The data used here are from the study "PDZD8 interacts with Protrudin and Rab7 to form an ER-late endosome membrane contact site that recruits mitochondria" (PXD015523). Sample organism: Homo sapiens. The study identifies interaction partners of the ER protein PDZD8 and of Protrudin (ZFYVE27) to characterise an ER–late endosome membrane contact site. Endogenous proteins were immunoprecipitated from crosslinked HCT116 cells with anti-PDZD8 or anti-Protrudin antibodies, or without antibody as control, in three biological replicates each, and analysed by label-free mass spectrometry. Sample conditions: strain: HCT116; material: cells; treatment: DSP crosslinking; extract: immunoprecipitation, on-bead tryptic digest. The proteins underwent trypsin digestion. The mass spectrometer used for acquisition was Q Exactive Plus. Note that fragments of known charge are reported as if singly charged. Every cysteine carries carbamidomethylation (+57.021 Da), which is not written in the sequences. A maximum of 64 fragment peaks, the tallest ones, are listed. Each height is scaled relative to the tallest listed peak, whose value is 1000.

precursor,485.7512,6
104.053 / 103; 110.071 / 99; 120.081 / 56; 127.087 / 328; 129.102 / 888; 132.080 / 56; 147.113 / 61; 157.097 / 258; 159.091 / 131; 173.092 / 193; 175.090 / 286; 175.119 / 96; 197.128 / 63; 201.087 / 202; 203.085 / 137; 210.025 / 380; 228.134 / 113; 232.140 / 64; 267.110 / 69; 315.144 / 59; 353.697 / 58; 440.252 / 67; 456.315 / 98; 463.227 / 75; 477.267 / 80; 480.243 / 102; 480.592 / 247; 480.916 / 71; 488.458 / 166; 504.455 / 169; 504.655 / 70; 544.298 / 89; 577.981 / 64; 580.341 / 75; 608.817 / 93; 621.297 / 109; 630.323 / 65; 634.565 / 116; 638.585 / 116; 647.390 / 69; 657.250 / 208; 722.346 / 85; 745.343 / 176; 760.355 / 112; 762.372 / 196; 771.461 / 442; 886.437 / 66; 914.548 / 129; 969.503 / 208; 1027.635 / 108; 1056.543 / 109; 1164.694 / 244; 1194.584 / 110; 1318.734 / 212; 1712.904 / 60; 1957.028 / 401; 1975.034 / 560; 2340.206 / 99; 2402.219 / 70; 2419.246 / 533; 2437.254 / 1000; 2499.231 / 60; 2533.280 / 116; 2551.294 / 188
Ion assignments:
175.119 → y1
914.548 → y8
1027.635 → y9
1164.694 → y10
1975.034 → y18
1056.543 → y19++
2340.206 → y21
2437.254 → y22
2551.294 → y23
157.097 → b2
228.134 → b3
1712.904 → y16-H2O
1957.028 → y18-H2O
2419.246 → y22-H2O
2533.280 → y23-H2O
129.102 → a2
175.090 → int(AM-CO)
197.128 → int(PV)
203.085 → int(AM)
267.110 → int(EH)
463.227 → int(PVEH)
104.053 → Imm-M
110.071 → Imm-H
120.081 → Imm-F
Shortlist:
1. GVAMNPVEHPFGGGNH[Oxidation]QHIGKPSTIRR (0.30)
Observed mass: 2908.464 Da